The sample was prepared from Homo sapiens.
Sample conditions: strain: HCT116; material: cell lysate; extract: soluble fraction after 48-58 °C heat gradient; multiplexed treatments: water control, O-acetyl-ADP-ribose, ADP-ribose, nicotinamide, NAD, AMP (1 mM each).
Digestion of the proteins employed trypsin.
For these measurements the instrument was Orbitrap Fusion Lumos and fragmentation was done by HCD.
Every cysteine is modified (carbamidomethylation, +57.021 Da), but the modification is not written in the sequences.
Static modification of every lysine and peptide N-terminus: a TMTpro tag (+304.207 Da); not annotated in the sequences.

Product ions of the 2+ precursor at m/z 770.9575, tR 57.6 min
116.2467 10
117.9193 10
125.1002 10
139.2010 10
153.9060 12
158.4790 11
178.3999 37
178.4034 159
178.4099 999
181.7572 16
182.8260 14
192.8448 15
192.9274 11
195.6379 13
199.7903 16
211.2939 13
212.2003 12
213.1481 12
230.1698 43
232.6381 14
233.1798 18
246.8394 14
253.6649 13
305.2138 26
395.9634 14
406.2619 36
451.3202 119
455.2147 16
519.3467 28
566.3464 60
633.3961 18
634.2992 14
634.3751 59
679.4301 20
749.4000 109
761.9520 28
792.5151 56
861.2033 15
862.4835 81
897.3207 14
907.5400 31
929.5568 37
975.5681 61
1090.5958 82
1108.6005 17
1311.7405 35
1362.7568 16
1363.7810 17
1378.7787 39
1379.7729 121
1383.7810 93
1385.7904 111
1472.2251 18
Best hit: TIDDLIDK
Match probability: 99%
PTMs: only the fixed ones
Formula: C56[13C]14H119N11[15N]4O22
Theoretical neutral mass: 1539.9005 Da
Mass error: -0.0 ppm
Backbone bonds with an ion: 7 of 7
Organism: Homo sapiens
Precursor neutral mass: 1539.900 Da
Interpreted peaks: 451.3202 y1 | 749.4000 b4 | 1090.5958 b7 | 862.4835 b5 | 975.5681 b6 | 566.3464 y2 | 634.3751 b3 | 792.5151 y4 | 406.2619 b1 | 907.5400 y5 | 761.9520 precursor-H2O++ | 519.3467 b2 | 305.2138 whole tag | 679.4301 y3